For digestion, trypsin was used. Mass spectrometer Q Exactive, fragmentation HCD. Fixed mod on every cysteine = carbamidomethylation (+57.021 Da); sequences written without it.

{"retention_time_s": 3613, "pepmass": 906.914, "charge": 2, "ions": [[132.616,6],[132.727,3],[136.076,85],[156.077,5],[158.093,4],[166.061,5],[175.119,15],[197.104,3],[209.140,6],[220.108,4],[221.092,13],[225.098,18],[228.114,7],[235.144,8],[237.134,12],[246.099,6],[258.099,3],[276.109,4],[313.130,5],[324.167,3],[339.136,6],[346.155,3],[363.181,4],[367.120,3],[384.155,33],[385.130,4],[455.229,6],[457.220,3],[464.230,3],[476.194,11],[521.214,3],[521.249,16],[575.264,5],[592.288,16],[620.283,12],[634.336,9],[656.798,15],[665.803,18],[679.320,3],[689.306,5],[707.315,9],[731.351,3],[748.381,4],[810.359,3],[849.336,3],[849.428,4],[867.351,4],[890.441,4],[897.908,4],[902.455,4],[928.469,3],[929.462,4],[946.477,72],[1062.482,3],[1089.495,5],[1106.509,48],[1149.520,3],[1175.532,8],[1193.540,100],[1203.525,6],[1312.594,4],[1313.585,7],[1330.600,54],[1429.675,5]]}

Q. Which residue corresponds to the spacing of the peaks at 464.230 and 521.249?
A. The difference is 57.019, which corresponds to glycine (G), residue mass 57.021.

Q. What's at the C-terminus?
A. R (arginine).

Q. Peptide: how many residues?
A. Residue count: 16.

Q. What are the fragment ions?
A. 175.119: y1, 363.181: y3, 464.230: y4, 521.249: y5, 634.336: y6, 748.381: y7, 849.428: y8, 946.477: y9, 1106.509: y10, 1193.540: y11, 1330.600: y12, 665.803: y12 2+, 1429.675: y13, 221.092: b2, 384.155: b3, 620.283: b5, 707.315: b6, 867.351: b7, 158.093: y1-NH3, 346.155: y3-NH3, 731.351: y7-NH3, 928.469: y9-H2O, 1175.532: y11-H2O, 1312.594: y12-H2O, 656.798: y12-H2O 2+, 689.306: b6-H2O, 849.336: b7-H2O, 592.288: a5, 679.320: a6, 897.908: parent-H2O 2+, 197.104: internal HS-CO, 209.140: internal VH-CO, 225.098: internal HS, 237.134: internal VH, 324.167: internal VHS, 367.120: internal HSC-H2O, 385.130: internal HSC, 457.220: internal GYVH, 136.076: Imm-Y

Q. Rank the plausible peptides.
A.
* YGYVHSCPTNLGTGMR, very strong, 99%

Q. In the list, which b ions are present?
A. b2, b3, b5, b6 and b7.

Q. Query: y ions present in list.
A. y1, y3, y4, y5, y6, y7, y8, y9, y10, y11, y12 and y13.